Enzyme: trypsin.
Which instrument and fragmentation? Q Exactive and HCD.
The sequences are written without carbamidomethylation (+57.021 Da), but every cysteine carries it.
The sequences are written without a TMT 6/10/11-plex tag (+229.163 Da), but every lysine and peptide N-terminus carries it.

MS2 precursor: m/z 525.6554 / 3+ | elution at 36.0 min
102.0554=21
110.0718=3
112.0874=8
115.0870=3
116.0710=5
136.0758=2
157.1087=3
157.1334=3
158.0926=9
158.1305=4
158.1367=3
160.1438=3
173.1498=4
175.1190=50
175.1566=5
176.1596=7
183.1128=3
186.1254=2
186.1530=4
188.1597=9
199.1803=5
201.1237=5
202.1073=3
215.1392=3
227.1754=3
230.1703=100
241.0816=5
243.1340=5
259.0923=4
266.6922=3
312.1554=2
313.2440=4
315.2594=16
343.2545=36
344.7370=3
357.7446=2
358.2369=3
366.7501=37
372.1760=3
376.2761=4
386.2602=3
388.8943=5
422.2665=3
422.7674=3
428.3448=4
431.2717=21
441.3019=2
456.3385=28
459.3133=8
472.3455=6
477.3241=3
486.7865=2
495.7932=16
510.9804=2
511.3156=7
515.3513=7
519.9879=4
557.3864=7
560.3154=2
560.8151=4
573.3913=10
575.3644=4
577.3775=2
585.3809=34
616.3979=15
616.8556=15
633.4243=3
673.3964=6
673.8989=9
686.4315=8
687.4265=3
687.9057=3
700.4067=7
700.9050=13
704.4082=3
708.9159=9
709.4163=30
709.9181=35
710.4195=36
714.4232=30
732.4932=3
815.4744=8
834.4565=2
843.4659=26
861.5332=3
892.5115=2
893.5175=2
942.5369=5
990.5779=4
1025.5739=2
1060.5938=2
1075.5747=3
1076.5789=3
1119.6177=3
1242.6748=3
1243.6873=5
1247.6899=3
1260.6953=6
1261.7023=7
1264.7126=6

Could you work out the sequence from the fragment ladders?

The precursor sits at m/z 525.6554 with charge 3+, so the neutral mass is 1573.944 Da.

The y series goes from the C-terminus, and its starting value is water plus a proton (19.018):
y1 175.1190: +156.1012 = R
y3 633.4243: +458.3053 = a gap that fits K(+229.16) + T (order open)
y4 732.4932: +99.0689 = V
y5 861.5332: +129.0400 = E
y6 990.5779: +129.0447 = E
y7 1119.6177: +129.0398 = E
Remainder from the last y ion to MH+: 455.33 = perhaps L/I + L/I, after taking off the terminal +229.16

b ions: N-terminus first, starting mass one proton (1.007):
b1 343.2545: +342.2472 = L/I with the terminal +229.16
b2 456.3385: +113.0840 = L/I
b3 585.3809: +129.0424 = E
b4 714.4232: +129.0423 = E
b5 843.4659: +129.0427 = E
b6 942.5369: +99.0710 = V
Remainder from the last b ion to MH+ minus water: 614.40 = unidentified residues

Partial sequence: LLEEEV{458.3053}R. Mass does not tell L from I, so L stands for either.

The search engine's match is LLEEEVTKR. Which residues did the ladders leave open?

458.3053 Da is TK(+229.16), whose residues add up to 458.306.
Total: 1573.945 Da calculated, 1573.944 Da from the precursor.

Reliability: 99%
Ions assigned: immonium E 102.0554 | immonium R-NH3 112.0874 | y1-H2O 157.1087 | y1-NH3 158.0926 | y1 175.1190 | internal VT-H2O 183.1128 | internal VT 201.1237 | internal LE-CO 215.1392 | whole tag 230.1703 | internal EE-H2O 241.0816 | internal LE 243.1340 | internal EE 259.0923 | y2^2+ 266.6922 | a1 315.2594 | b1 343.2545 | y4-H2O^2+ 357.7446 | y4-NH3^2+ 358.2369 | y4^2+ 366.7501 | internal LEE 372.1760 | y5-H2O^2+ 422.2665 | y5-H2O^2+ isotope 422.7674 | a2 428.3448 | y5^2+ 431.2717 | internal TK-H2O 441.3019 | b2 456.3385 | internal TK 459.3133 | y6-H2O^2+ 486.7865 | y6^2+ 495.7932 | y2-NH3 515.3513 | a3 557.3864 | y7^2+ 560.3154 | b3 585.3809 | y3-NH3 616.3979 | y8^2+ 616.8556 | y3 633.4243 | a4 686.4315 | internal EVTK 687.4265 | b4 714.4232 | y4 732.4932 | a5 815.4744 | b5 843.4659 | y5 861.5332 | b6 942.5369 | y6 990.5779 | b7-H2O 1025.5739 | y7 1119.6177